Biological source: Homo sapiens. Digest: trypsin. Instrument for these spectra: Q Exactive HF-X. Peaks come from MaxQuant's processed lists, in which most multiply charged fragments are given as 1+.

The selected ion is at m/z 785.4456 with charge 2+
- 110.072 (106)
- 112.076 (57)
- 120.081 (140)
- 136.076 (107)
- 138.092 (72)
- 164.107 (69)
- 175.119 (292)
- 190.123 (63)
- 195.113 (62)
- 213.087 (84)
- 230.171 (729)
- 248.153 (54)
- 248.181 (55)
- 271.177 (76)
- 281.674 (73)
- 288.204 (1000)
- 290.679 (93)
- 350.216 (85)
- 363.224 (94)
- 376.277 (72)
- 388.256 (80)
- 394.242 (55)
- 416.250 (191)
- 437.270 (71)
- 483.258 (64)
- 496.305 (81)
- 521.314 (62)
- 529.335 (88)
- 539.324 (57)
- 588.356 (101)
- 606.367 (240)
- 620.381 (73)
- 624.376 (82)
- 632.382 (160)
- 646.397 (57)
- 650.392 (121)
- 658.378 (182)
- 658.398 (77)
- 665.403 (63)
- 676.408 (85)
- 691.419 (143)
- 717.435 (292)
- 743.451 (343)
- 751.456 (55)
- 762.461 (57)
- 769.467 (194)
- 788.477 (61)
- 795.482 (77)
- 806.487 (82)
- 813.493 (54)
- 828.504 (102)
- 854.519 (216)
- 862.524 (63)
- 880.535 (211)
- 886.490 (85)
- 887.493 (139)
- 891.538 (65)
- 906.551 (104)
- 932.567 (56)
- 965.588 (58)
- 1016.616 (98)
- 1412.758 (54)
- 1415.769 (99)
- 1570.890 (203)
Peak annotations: 175.119 -> y1 +R, 288.204 -> y2 +I, 416.250 -> b1 +[TMT6plex]-W, 529.335 -> b2 +L, 658.378 -> b3 +E, 886.490 -> b5 +VE, 271.177 -> y2-NH3, 483.258 -> y4-NH3, 388.256 -> a1, 230.171 -> whole tag
Proposed sequence: [TMT6plex]-WLEVEIAPDIR [almost certain, 99%]
Monoisotopic mass: 1568.8765 Da
Precursor error: +0.1 ppm
Explained intensity: 34%
Organism: Homo sapiens
Observed mass: 1568.877 Da
Order not shown by the fragments: V4-E5, I6-D9